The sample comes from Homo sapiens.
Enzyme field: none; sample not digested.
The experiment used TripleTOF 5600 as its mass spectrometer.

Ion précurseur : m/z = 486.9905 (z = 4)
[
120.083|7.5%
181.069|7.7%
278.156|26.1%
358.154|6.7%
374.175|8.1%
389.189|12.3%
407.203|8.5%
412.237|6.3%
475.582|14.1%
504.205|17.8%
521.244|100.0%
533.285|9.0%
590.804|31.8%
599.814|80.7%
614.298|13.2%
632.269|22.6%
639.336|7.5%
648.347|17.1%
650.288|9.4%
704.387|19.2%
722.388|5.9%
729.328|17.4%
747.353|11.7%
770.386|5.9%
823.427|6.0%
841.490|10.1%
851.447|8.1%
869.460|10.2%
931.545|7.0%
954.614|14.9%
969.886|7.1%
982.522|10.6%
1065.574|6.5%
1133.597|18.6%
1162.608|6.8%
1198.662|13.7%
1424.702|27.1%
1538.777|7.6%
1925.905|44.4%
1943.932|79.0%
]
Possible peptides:
- EDLKVHFLTDPENEMK (0.99)
Mods: none
Calculated monoisotopic mass: 1943.9299 Da
Precursor mass error: +1.5 ppm
Bonds covered: 9 of 15
Order not shown by the fragments: E1-L3, K4-H6, T9-D10, M15-K16
Fragment matches: 278.156 y2 +MK, 407.203 y3 +E, 521.244 y4 +N, 650.288 y5 +E, 747.353 y6 +P, 374.175 y6 2+, 358.154 b3 +EDL, 722.388 b6 +KVH, 869.460 b7 +F, 982.522 b8 +L, 1198.662 b10 +TD, 599.814 b10 2+, 648.347 b11 2+ +P, 1424.702 b12 +E, 475.582 b12 3+, 1538.777 b13 +N, 389.189 y3-H2O, 504.205 y4-NH3, 632.269 y5-H2O, 729.328 y6-H2O, 704.387 b6-H2O, 851.447 b7-H2O, 1065.574 b9-H2O, 533.285 b9-H2O 2+, 590.804 b10-H2O 2+, 639.336 b11-H2O 2+, 120.083 immonium F